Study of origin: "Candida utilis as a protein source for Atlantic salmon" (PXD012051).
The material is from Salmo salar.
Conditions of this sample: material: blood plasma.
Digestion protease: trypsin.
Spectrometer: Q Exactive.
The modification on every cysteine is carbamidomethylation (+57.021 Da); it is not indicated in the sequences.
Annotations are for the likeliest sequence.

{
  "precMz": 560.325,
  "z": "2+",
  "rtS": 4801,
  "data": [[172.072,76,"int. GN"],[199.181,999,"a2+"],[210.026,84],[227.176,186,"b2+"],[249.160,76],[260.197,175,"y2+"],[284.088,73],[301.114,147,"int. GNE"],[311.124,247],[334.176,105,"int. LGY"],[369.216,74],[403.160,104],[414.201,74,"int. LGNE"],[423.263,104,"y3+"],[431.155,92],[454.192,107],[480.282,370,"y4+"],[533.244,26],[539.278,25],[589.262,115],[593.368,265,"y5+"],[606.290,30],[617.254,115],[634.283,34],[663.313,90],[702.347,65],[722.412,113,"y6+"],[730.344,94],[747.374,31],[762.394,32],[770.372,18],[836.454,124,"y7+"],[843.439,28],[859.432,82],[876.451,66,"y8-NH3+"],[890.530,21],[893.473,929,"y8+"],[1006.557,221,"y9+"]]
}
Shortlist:
1) LLGNELGYLK (very high, 99%)
Mods: none
Matched intensity: 70%
Cleavages seen: 8 of 9
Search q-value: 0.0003
Residues whose order the peaks leave open: L9-K10